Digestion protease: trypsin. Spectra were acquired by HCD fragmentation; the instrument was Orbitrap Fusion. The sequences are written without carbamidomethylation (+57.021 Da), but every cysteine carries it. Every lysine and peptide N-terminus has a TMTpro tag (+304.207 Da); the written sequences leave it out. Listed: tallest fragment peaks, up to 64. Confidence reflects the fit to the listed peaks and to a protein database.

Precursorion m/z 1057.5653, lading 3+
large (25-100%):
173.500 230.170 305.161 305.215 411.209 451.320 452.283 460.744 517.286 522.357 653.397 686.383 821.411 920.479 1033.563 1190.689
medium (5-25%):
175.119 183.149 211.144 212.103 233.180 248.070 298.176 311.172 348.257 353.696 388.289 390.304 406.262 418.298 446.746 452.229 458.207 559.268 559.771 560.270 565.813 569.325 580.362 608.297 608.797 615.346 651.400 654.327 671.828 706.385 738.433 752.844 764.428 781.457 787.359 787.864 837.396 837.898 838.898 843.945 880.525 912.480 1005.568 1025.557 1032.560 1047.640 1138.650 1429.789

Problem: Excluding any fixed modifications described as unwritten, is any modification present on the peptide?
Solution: No, there is none to report.

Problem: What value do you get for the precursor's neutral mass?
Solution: Mass (neutral) 3169.674 Da, computed as (m/z − 1.00728) × 3.

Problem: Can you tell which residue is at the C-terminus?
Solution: Lysine, K.

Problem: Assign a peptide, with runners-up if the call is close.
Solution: TYHDVIPISCLTEFPNVVQMAK (very high)

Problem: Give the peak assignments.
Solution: 183.15 IP-CO internal; 211.14 IP internal; 212.10 PN internal; 248.07 SC internal; 298.18 PIS internal; 305.22 whole tag; 311.17 PNV internal; 353.70 b(3)²⁺; 406.26 b(1); 411.21 b(4)²⁺; 451.32 y(1); 458.21 PISC internal; 460.74 b(5)²⁺; 517.29 b(6)²⁺; 522.36 y(2); 565.81 b(7)²⁺; 569.33 b(2); 653.40 y(3); 706.39 b(3); 764.43 y(4)-NH3; 781.46 y(4); 821.41 b(4); 843.95 b(12)-H2O²⁺; 880.53 y(5); 912.48 y(13)-NH3²⁺; 920.48 b(5); 1005.57 a(6); 1033.56 b(6); 1190.69 y(8)

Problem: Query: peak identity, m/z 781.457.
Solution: The ion at m/z 781.457 is y(4), corresponding to the last 4 residues (QMAK), charge 1+.

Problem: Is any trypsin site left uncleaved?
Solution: Missed sites: 0.

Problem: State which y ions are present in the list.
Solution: y1, y2, y3, y4, y5 and y8.

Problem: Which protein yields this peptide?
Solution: Rap1 GTPase-activating protein (Rap1gap, A0A8I5ZN32), residues 201 to 222.